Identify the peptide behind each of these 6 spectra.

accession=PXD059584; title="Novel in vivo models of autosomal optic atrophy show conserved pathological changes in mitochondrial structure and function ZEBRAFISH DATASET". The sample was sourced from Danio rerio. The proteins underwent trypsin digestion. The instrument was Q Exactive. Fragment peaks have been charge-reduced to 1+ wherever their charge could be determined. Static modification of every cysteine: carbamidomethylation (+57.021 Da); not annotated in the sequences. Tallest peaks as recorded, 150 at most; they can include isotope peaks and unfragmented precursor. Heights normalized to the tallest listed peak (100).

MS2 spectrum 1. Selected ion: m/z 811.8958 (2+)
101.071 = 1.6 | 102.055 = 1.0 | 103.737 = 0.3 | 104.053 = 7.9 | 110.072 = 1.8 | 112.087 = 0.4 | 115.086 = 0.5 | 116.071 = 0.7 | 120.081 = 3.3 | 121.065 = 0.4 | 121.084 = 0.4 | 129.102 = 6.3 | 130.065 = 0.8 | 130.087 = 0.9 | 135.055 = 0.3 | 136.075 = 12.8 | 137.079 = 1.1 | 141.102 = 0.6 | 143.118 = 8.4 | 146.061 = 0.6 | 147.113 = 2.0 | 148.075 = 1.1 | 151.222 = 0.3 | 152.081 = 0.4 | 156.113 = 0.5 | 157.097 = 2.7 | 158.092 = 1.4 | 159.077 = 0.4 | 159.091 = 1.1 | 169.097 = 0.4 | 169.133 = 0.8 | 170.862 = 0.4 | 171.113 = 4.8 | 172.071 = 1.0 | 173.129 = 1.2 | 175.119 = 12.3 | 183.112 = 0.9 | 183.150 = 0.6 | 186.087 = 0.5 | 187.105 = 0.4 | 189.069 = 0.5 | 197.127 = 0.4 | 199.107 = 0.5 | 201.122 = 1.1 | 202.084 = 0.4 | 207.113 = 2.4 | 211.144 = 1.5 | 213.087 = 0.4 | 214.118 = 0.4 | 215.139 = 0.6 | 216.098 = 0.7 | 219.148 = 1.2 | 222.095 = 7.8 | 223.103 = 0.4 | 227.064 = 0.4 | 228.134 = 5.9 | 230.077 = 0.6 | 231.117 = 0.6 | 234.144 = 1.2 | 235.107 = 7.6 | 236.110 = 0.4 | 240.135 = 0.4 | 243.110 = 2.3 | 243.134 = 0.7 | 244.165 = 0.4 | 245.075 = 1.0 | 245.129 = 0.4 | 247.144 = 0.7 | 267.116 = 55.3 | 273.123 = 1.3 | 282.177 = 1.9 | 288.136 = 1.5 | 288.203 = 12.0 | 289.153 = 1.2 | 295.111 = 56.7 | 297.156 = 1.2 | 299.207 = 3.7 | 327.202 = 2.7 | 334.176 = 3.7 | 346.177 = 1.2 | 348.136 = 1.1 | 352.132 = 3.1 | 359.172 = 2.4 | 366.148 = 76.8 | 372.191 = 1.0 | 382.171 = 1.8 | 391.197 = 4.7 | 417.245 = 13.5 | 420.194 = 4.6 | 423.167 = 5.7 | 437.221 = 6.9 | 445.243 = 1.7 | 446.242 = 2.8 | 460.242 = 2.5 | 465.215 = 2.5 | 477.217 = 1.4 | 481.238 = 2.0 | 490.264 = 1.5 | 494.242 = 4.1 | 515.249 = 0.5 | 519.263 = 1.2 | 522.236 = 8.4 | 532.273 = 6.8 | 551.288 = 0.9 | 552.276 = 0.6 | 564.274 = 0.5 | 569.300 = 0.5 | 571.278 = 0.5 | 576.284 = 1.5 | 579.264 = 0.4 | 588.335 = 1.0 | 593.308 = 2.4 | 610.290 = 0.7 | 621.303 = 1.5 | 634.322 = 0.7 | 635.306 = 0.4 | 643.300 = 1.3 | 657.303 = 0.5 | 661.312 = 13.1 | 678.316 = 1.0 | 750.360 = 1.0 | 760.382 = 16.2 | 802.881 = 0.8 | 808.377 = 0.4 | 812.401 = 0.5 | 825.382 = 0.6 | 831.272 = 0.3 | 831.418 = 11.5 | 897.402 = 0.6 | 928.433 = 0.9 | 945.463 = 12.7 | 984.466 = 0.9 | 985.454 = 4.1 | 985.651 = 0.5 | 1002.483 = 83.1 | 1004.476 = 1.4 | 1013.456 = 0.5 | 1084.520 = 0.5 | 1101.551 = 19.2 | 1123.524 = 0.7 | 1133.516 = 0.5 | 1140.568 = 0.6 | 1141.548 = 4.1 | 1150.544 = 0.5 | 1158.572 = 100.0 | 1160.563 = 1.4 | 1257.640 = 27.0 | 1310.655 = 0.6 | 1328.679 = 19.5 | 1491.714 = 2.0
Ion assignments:
175.119: y1 +R
288.203: y2 +L
417.245: y3 +E
532.273: y4 +D
661.312: y5 +E
760.382: y6 +V
831.418: y7 +A
945.463: y8 +N
1002.483: y9 +G
1101.551: y10 +V
1158.572: y11 +G
1257.640: y12 +V
1328.679: y13 +A
295.111: b2 +MY
366.148: b3 +A
465.215: b4 +V
522.236: b5 +G
621.303: b6 +V
158.092: y1-17
515.249: y4-17
643.300: y5-18
928.433: y8-17
984.466: y9-18
985.454: y9-17
1084.520: y10-17
1140.568: y11-18
1141.548: y11-17
571.278: y11-17^2
348.136: b3-18
267.116: a2
437.221: a4
494.242: a5
593.308: a6
129.102: VG-28 internal
143.118: AV-28 internal
157.097: VG internal
171.113: AV internal
172.071: GN internal
186.087: NA internal
207.113: YA-28 internal
214.118: GVG internal
215.139: EL-28 internal
227.064: ED-18 internal
228.134: AVG internal
235.107: YA internal
243.110: GNA internal
243.134: EL internal
245.075: ED internal
327.202: AVGV internal
334.176: YAV internal
391.197: YAVG internal
102.055: Imm-E
104.053: Imm-M
112.087: Imm-R-17
136.075: Imm-Y
137.079: Imm-Y isotope
236.110: YA internal isotope
Sequence: MYAVGVGNAVEDELR (0.99)
Calculated monoisotopic mass: 1621.7770 Da
Precursor mass error: +0.0 ppm
Intensity explained: 86%
Taxon: Danio rerio

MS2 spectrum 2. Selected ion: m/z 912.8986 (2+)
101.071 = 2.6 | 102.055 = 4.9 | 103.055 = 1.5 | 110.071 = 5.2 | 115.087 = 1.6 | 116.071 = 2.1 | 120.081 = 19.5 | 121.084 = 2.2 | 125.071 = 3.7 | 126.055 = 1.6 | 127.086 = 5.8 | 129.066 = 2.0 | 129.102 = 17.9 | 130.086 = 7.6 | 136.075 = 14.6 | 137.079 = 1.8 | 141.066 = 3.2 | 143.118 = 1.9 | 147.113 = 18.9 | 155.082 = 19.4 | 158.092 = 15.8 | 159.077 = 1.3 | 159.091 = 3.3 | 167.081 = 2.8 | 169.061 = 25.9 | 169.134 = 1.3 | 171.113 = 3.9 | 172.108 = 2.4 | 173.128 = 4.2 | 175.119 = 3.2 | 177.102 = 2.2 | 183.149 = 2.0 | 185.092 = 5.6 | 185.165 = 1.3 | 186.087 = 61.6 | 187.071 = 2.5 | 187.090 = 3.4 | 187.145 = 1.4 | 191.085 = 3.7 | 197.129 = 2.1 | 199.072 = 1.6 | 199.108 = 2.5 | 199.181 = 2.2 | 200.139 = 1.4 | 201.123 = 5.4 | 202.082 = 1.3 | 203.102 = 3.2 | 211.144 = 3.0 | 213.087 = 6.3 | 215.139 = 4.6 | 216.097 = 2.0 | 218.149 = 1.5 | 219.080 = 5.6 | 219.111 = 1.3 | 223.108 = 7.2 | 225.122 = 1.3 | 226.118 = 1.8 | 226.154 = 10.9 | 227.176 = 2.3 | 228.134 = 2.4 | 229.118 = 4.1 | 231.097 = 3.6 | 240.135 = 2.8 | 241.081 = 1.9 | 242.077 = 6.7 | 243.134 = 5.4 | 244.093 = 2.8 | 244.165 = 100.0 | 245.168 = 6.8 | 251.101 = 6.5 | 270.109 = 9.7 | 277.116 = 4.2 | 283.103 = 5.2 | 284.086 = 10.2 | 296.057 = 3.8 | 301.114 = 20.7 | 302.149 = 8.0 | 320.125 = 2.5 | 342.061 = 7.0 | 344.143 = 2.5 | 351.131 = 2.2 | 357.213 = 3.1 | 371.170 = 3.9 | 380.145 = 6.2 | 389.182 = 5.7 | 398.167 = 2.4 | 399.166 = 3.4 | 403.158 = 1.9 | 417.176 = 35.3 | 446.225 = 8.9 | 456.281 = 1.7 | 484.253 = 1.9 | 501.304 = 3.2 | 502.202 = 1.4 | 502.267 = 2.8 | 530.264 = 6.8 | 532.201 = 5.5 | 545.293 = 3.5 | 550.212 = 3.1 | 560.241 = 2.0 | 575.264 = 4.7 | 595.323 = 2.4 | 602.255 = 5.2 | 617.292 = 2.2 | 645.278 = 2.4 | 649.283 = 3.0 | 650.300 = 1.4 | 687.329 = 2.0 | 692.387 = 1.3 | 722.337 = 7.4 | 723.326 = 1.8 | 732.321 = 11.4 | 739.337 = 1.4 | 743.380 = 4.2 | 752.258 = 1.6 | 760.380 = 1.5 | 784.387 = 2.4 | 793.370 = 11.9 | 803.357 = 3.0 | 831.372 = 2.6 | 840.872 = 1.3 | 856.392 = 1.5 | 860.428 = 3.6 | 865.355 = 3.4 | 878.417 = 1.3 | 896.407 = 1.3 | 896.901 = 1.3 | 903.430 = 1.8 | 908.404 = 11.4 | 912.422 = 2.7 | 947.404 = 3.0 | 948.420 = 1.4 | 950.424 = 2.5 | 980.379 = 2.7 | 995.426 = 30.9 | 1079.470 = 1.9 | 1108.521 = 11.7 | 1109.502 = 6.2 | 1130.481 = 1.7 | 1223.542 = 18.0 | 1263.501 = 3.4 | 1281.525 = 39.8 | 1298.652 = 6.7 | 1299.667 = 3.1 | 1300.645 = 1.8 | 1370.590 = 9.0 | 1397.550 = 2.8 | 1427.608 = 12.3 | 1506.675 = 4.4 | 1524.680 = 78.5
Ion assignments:
147.113: y1 +K
244.165: y2 +P
446.225: y4 +SD
575.264: y5 +E
722.337: y6 +F
793.370: y7 +A
908.404: y8 +D
995.426: y9 +S
1108.521: y10 +L
1223.542: y11 +D
1370.590: y12 +F
1427.608: y13 +G
1524.680: y14 +P
186.087: b2 +NA
301.114: b3 +D
398.167: b4 +P
602.255: b6 +GF
129.102: y1-18
130.086: y1-17
226.154: y2-18
1506.675: y14-18
169.061: b2-17
283.103: b3-18
284.086: b3-17
158.092: a2
127.086: PG-28 internal
155.082: PG internal
159.077: AD-28 internal
173.128: LS-28 internal
185.092: DP-28 internal
187.071: AD internal
201.123: LS internal
213.087: DP internal
219.111: AF internal
229.118: DL internal
270.109: DPG internal
277.116: FE internal
302.149: PGF internal
320.125: GFD internal
417.176: DPGF internal
530.264: PGFDL internal
617.292: PGFDLS internal
102.055: Imm-E
120.081: Imm-F
121.084: Imm-F isotope
187.090: b2 isotope
245.168: y2 isotope
Sequence: NADPGFDLSDAFESDPK (0.99)
Calculated monoisotopic mass: 1823.7850 Da
Precursor mass error: -1.3 ppm
Intensity explained: 66%
Taxon: Danio rerio

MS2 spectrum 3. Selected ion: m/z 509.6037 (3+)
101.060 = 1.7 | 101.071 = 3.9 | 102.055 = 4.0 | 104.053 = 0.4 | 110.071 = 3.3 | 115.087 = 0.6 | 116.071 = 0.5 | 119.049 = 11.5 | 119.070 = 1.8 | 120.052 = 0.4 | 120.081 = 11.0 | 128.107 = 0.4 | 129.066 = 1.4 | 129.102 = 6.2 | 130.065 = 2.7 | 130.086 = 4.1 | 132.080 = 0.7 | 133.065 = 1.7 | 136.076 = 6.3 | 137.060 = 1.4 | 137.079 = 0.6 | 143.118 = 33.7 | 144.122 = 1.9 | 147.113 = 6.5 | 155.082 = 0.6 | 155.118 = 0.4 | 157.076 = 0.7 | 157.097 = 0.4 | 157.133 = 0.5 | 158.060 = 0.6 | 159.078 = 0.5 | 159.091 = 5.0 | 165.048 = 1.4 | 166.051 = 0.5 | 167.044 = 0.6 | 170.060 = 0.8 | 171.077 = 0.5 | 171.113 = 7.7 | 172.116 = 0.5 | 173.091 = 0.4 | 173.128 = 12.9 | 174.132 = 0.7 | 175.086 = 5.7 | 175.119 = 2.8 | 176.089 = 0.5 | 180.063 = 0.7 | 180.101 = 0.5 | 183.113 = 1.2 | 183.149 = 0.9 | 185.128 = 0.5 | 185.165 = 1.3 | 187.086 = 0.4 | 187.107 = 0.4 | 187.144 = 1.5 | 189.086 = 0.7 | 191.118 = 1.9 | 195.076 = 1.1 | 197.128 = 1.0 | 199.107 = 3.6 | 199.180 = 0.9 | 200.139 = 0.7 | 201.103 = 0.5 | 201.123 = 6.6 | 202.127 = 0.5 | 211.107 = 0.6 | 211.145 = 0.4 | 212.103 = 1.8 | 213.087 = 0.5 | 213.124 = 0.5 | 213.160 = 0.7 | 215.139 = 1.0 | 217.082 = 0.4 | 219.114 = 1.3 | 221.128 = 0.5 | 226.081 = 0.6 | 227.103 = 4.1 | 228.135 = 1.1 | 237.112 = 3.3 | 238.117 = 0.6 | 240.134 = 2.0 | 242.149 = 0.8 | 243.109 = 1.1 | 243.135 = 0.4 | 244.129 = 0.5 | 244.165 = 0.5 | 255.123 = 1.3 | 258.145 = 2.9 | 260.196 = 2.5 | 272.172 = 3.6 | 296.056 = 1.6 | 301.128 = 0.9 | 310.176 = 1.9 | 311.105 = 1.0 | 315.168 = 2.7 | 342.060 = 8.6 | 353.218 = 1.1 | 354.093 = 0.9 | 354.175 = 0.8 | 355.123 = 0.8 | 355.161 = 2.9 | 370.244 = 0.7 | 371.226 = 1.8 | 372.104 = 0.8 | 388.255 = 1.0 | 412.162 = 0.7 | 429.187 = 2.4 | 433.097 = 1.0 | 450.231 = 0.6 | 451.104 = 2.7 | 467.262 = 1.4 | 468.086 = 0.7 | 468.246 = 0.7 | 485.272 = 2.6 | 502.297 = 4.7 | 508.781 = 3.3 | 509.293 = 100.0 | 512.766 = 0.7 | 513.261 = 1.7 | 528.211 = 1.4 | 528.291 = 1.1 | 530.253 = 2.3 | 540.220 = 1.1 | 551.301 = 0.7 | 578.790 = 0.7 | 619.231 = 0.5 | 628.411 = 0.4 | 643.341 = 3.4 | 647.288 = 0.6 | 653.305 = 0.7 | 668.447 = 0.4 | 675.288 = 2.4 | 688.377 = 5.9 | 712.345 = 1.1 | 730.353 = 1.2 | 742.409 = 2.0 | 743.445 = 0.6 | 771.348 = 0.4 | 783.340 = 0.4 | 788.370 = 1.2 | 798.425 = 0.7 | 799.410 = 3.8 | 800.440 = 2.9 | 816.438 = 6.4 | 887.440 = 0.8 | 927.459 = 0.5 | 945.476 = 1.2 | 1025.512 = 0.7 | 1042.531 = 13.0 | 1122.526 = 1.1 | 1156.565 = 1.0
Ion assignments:
147.113: y1 +K
260.196: y2 +L
388.255: y3 +Q
502.297: y4 +N
688.377: y5 +W
816.438: y6 +Q
945.476: y7 +E
1042.531: y8 +P
1156.565: y9 +N
578.790: y9^2
171.113: b2 +GI
258.145: b3 +S
371.226: b4 +L
485.272: b5 +N
1025.512: b9
129.102: y1-18
130.086: y1-17
370.244: y3-18
799.410: y6-17
927.459: y7-18
512.766: y8-18^2
513.261: y8-17^2
240.134: b3-18
353.218: b4-18
467.262: b5-18
468.246: b5-17
1122.526: b10-17
143.118: a2
315.168: SLN internal
355.161: PEQ internal
429.187: QWN internal
783.340: PEQWNQ internal
101.071: Imm-Q
102.055: Imm-E
159.091: Imm-W
144.122: a2 isotope
172.116: b2 isotope
Sequence: GISLNPEQWNQLK (0.99)
Calculated monoisotopic mass: 1525.7889 Da
Precursor mass error: +0.2 ppm
Intensity explained: 33%
Taxon: Danio rerio

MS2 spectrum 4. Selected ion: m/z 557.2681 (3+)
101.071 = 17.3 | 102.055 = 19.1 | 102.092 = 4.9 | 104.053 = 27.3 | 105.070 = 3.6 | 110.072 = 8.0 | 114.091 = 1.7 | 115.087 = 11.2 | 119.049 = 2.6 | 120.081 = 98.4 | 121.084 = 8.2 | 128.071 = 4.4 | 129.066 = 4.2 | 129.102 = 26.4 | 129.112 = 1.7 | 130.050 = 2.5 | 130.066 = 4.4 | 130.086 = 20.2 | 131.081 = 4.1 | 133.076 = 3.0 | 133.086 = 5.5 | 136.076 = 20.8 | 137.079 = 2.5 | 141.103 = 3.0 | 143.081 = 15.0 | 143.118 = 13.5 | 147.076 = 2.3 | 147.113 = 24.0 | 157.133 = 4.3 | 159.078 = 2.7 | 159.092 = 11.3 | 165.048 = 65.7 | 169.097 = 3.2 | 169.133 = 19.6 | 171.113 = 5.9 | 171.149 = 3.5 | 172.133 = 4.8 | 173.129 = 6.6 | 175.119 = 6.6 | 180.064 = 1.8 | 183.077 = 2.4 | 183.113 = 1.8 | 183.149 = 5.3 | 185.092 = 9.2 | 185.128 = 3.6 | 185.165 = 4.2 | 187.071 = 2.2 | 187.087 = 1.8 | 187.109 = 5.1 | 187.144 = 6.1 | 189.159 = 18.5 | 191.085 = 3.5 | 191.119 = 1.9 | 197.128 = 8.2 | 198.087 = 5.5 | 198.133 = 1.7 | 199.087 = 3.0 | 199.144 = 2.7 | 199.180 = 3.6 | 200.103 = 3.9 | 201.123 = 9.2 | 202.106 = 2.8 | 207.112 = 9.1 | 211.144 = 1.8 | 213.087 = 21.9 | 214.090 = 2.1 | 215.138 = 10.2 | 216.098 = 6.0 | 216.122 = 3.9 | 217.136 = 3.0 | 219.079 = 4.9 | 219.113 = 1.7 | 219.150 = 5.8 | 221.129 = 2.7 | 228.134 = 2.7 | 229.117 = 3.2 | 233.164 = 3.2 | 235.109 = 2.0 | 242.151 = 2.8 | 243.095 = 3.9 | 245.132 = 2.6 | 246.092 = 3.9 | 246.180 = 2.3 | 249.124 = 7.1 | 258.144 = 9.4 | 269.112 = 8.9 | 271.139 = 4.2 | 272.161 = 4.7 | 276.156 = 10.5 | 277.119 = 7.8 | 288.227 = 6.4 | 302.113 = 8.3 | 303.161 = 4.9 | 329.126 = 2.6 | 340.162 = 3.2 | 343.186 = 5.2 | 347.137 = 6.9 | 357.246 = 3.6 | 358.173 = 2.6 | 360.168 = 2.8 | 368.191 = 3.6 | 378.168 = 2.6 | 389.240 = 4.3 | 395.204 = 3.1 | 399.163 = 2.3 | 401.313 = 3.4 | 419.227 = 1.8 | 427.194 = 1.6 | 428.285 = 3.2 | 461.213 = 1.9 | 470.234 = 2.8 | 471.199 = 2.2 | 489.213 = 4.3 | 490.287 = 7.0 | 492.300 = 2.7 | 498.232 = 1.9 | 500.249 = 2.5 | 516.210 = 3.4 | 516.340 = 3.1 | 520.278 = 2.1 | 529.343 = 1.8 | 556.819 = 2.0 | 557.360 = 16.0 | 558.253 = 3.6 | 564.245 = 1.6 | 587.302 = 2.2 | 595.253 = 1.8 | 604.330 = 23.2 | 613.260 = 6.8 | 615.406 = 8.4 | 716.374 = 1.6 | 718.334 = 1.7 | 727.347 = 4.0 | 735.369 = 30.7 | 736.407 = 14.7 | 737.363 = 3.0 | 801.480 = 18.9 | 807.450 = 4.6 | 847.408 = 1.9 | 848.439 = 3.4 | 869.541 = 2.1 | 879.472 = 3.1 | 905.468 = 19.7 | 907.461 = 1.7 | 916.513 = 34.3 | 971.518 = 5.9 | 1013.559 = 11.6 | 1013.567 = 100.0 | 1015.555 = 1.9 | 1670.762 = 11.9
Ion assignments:
147.113: y1 +K
276.156: y2 +E
389.240: y3 +L
490.287: y4 +T
604.330: y5 +N
735.369: y6 +M
368.191: y6^2
905.468: y8 +GL
143.081: b2 +AA
271.139: b3 +Q
358.173: b4 +S
489.213: b5 +M
129.102: y1-18
130.086: y1-17
258.144: y2-18
130.066: y2-17^2
587.302: y5-17
340.162: b4-18
471.199: b5-18
115.087: a2
329.126: QSM-18 internal
347.137: QSM internal
101.071: Imm-Q
102.055: Imm-E
104.053: Imm-M
120.081: Imm-F
121.084: Imm-F isotope
Sequence: AAQSMFEGLMNTLEK (0.99)
Calculated monoisotopic mass: 1668.7851 Da
Precursor mass error: -1.6 ppm
Intensity explained: 34%
Taxon: Danio rerio

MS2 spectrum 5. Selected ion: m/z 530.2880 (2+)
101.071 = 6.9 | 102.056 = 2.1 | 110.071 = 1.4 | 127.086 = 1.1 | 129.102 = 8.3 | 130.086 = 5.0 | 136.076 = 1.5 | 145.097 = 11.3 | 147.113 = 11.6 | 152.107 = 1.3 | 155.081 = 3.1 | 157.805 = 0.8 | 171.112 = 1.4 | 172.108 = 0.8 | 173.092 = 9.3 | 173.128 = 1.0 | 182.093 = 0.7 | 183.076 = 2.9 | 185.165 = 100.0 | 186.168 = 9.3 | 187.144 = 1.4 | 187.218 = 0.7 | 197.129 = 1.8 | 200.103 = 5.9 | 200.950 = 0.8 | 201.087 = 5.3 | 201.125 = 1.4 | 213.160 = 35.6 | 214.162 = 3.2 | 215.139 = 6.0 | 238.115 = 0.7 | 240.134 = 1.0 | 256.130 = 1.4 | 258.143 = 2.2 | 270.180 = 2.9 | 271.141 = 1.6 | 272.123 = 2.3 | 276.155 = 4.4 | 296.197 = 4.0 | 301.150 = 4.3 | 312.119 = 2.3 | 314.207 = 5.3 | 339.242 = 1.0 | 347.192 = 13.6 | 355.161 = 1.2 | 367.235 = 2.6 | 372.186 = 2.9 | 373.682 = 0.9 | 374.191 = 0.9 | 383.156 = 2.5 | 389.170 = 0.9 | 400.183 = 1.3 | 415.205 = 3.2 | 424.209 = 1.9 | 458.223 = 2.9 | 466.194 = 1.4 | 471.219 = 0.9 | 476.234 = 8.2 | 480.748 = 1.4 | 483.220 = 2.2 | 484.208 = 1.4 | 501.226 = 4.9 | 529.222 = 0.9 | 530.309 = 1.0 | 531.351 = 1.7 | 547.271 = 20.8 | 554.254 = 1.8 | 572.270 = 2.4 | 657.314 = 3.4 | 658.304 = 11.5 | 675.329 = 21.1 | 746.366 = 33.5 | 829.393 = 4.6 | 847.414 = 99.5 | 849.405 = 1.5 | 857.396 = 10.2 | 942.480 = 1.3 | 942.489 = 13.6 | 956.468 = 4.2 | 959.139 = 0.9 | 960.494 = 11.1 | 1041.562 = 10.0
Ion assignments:
147.113: y1 +K
276.155: y2 +E
347.192: y3 +A
476.234: y4 +E
547.271: y5 +A
675.329: y6 +Q
746.366: y7 +A
847.414: y8 +T
424.209: y8^2
960.494: y9 +L
480.748: y9^2
213.160: b2 +VL
314.207: b3 +T
129.102: y1-18
130.086: y1-17
258.143: y2-18
458.223: y4-18
657.314: y6-18
658.304: y6-17
415.205: y8-18^2
942.489: y9-18
296.197: b3-18
367.235: b4-18
185.165: a2
145.097: TA-28 internal
155.081: TA-18 internal
172.108: AQ-28 internal
173.092: TA internal
183.076: AE-18 internal
187.144: LT-28 internal
197.129: LT-18 internal
200.103: AQ internal
201.087: AE internal
215.139: LT internal
271.141: AQA internal
272.123: AEA internal
301.150: TAQ internal
372.186: TAQA internal
400.183: AQAE internal
101.071: Imm-Q
102.056: Imm-E
186.168: a2 isotope
214.162: b2 isotope
Sequence: VLTAQAEAEK (0.99)
Calculated monoisotopic mass: 1058.5608 Da
Precursor mass error: +0.6 ppm
Intensity explained: 86%

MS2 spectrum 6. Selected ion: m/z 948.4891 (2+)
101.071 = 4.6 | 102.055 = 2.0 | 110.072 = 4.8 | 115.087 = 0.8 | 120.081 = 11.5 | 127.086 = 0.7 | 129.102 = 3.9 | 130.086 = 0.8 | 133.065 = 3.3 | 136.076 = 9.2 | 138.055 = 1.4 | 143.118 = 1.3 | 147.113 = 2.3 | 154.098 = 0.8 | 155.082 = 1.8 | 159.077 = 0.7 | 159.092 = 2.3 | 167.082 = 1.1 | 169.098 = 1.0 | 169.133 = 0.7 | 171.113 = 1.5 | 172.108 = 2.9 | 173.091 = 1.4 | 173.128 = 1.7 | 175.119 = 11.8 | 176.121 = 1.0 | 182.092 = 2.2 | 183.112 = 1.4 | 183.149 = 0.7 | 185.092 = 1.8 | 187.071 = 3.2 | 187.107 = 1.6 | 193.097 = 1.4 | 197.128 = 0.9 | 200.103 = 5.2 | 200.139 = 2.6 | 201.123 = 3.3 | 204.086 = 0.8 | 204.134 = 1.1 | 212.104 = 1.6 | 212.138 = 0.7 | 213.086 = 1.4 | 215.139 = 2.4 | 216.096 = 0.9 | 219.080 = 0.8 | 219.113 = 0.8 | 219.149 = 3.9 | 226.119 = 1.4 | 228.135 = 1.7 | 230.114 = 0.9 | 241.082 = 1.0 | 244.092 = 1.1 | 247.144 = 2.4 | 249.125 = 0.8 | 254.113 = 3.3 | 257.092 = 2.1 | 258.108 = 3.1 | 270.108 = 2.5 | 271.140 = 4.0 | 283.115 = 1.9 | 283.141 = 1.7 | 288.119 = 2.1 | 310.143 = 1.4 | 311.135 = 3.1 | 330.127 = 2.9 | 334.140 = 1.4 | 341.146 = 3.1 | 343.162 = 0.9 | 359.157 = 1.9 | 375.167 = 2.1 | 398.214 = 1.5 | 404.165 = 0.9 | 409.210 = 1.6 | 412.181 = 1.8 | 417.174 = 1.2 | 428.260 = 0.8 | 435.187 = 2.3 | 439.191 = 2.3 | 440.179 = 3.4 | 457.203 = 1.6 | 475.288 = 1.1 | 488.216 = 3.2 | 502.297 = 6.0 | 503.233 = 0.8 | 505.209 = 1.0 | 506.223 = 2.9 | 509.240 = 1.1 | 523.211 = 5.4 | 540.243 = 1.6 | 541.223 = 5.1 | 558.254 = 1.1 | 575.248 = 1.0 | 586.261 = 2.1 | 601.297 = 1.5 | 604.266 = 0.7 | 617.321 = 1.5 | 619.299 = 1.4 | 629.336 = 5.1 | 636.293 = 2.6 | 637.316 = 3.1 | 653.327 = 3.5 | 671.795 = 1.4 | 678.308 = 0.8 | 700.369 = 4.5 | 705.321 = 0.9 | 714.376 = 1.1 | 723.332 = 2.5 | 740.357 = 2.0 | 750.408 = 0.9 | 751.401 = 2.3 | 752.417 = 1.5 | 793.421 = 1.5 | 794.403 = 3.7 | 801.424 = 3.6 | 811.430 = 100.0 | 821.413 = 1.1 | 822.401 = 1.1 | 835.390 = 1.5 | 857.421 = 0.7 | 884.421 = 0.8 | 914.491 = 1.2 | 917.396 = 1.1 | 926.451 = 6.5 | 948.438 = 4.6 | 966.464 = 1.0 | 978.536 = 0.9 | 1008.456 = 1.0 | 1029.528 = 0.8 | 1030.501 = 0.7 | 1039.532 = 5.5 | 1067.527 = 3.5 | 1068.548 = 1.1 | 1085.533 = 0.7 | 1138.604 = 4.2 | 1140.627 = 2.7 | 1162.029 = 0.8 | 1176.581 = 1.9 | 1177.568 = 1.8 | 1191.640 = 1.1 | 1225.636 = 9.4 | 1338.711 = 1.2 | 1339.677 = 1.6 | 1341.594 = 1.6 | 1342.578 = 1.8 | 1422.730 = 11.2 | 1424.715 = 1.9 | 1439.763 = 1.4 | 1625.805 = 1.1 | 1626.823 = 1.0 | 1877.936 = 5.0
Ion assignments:
175.119: y1 +R
502.297: y4 +VLD
617.321: y5 +D
714.376: y6 +P
811.430: y7 +P
926.451: y8 +D
1039.532: y9 +I
1138.604: y10 +V
1225.636: y11 +S
1338.711: y12 +L
1439.763: y13 +T
1625.805: y15 +GE
200.103: b2 +QA
271.140: b3 +A
457.203: b5 +GE
558.254: b6 +T
857.421: b9 +LSV
1085.533: b11 +ID
793.421: y7-18
794.403: y7-17
1422.730: y13-17
182.092: b2-18
254.113: b3-17
311.135: b4-17
439.191: b5-18
440.179: b5-17
540.243: b6-18
541.223: b6-17
653.327: b7-18
740.357: b8-18
1067.527: b11-18
101.071: a1
172.108: a2
159.077: GE-28 internal
169.098: SV-18 internal
173.128: LS-28 internal
183.112: LS-18 internal
185.092: DP-28 internal
187.071: GE internal
187.107: SV internal
197.128: TL-18 internal
201.123: LS internal
213.086: DP internal
215.139: TL internal
258.108: AGE internal
270.108: GET-18 internal
288.119: GET internal
359.157: AGET internal
409.210: PPDV internal
637.316: PPDVLD internal
102.055: Imm-E
176.121: y1 isotope
Sequence: QAAGETLSVIDPPDVLDR (0.99)
Calculated monoisotopic mass: 1894.9636 Da
Precursor mass error: +0.0 ppm
Intensity explained: 58%